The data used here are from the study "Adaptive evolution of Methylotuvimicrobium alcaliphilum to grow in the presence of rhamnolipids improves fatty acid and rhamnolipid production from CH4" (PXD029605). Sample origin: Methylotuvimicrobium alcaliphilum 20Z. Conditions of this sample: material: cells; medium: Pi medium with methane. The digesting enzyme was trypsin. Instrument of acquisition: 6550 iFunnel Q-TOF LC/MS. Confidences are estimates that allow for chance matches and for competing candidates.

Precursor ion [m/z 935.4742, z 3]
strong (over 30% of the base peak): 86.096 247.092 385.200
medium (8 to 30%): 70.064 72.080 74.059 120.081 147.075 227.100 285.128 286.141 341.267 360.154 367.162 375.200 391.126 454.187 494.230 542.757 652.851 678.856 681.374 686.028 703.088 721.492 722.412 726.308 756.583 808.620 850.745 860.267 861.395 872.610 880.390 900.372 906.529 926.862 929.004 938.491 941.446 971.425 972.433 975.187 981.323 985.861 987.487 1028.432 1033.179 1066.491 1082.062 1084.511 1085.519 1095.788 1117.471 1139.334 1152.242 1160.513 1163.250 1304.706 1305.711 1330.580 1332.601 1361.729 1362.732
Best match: VADVQDDDLIMDIGPETAALYADILK
Assignment confidence: 90%
Formula: C123H198N28O44S | Theoretical neutral mass: 2803.3837 Da | Matched intensity: 40% | Bonds covered: 9 of 25 | Protein match: Phosphoglycerate kinase (pgk, G4SVX2) | Organism: Methylotuvimicrobium alcaliphilum | Measured neutral mass: 2803.401 Da | Residues the ladder does not order: V1-D3, V4-L9, M11-D12, P15-A18, A19-L20, Y21-L25
What each peak is: {"86.096": "L/I immonium", "1362.732": "y13 iso1", "652.851": "y12++", "906.529": "y8", "70.064": "P immonium", "722.412": "y6", "1085.519": "b10 iso1", "72.080": "V immonium", "1361.729": "y13", "681.374": "y13++", "286.141": "b3", "1084.511": "b10", "1305.711": "y12 iso1", "1066.491": "b10-H2O", "1304.706": "y12", "1330.580": "b12", "971.425": "b9", "74.059": "y1++", "726.308": "b7-NH3"}